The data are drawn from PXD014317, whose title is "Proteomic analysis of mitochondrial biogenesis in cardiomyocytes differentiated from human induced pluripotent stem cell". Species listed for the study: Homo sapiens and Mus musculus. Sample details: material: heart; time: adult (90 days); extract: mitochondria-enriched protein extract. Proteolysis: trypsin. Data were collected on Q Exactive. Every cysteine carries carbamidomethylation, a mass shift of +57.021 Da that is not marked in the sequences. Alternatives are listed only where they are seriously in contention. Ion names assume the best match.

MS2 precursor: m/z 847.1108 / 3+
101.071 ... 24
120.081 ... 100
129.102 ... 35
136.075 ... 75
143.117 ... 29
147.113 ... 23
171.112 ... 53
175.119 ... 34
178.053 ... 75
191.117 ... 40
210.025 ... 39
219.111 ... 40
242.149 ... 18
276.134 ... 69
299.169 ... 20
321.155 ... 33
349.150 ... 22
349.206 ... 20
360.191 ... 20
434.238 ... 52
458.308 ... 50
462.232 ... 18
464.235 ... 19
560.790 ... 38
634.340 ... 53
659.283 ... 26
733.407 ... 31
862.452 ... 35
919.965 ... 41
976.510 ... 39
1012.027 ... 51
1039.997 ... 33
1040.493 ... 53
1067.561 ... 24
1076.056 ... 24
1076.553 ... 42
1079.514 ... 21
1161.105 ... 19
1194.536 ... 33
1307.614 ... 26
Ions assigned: 175.119 = y1 +R, 458.308 = y4 +GLL, 560.790 = y9^2, 862.452 = y14^2, 919.965 = y15^2 +D, 976.510 = y16^2 +I, 1012.027 = y17^2 +A, 1076.056 = y18^2 +Q, 1161.105 = y20^2 +GL, 219.111 = b2 +AF, 276.134 = b3 +G, 191.117 = a2, 143.117 = GL-CO internal, 171.112 = GL internal, 242.149 = LQ internal, 299.169 = GLQ internal, 101.071 = imm(Q), 120.081 = imm(F), 136.075 = imm(Y), 1076.553 = y18^2 M+1
Best candidate: AFGLQAIDLVYIDFRDEDGLLR
Chance of being right: 0.90
Could also be: n/a
Modifications: none | Elemental formula: C116H179N29O35 | Error: -0.5 ppm | Bond coverage: 10 of 21 | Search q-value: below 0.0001 | Measured neutral mass: 2538.311 Da